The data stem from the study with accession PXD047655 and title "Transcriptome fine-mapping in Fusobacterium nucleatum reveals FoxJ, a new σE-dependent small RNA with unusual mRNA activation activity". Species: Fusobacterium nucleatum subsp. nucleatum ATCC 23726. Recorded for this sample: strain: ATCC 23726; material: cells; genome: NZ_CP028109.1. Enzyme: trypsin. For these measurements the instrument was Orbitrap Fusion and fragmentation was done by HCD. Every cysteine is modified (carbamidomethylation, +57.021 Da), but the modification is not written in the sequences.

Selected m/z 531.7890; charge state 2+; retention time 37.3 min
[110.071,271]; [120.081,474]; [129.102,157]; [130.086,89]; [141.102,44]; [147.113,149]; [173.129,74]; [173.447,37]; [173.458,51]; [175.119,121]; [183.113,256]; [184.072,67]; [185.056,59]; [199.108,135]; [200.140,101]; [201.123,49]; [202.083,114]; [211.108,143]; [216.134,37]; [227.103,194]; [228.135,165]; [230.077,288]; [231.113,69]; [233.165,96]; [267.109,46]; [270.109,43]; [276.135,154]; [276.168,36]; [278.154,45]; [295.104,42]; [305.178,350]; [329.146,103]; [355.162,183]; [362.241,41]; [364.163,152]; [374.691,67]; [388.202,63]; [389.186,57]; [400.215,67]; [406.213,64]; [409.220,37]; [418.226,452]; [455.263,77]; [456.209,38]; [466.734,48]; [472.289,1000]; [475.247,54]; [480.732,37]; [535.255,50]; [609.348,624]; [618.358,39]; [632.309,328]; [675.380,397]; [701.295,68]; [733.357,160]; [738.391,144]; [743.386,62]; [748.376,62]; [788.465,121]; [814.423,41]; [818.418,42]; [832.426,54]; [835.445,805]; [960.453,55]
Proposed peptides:
1) LNPEHPVTR: confident, 99%
PTMs: none
Calculated mass: 1061.5618 Da
Precursor mass error: +1.6 ppm
Bond coverage: 7 of 8
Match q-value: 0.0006
Peptide ends: one end was not made by the enzyme
Order not fixed by the main ion series: P6-V7
Annotated peaks:
175.119: y1 +R
276.168: y2 +T
472.289: y4 +PV
609.348: y5 +H
305.178: y5(2+)
738.391: y6 +E
835.445: y7 +P
418.226: y7(2+)
475.247: y8(2+) +N
228.135: b2 +LN
455.263: y4-NH3
818.418: y7-NH3
409.220: y7-H2O(2+)
466.734: y8-NH3(2+)
211.108: b2-NH3
200.140: a2
173.129: internal-VT-CO
183.113: internal-VT-H2O
199.108: internal-PE-CO
201.123: internal-VT
227.103: internal-PE
267.109: internal-EH
364.163: internal-PEH
110.071: immonium H